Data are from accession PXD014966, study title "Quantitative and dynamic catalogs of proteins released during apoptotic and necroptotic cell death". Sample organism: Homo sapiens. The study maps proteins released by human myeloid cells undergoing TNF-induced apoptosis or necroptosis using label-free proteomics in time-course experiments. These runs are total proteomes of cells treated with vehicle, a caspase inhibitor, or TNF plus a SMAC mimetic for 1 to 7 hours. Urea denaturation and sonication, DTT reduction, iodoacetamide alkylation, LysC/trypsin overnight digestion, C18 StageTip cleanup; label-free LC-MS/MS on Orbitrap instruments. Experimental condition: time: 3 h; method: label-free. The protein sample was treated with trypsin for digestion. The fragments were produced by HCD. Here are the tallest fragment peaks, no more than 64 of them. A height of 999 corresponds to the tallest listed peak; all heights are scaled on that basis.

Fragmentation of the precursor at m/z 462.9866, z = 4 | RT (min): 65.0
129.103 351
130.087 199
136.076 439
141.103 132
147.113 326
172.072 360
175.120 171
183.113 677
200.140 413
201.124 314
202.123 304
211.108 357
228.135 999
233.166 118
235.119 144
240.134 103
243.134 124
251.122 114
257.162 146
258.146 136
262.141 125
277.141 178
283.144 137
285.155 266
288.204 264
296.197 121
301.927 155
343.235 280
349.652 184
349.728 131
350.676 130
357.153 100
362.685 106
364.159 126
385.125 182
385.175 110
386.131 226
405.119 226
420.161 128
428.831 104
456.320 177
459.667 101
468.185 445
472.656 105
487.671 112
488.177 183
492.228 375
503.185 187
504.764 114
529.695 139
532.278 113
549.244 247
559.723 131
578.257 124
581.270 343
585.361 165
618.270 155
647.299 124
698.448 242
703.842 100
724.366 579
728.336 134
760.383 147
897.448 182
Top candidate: DSHQLFIGNLPHEVDK, fairly confident
Formula: C82H125N23O26
Precursor mass error: +0.4 ppm
Intensity explained: 20%
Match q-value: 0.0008
Organism: Homo sapiens
Measured neutral mass: 1847.917 Da
Termini: one end was not made by the enzyme
Fragment ions:
- y6+, 724.366
- b4+, 468.185
- y1-H2O+, 129.103
- b5+, 581.270
- y1+, 147.113
- y1-NH3+, 130.087
- b6+, 728.336
- y2+, 262.141
- y9++, 504.764
- y6++, 362.685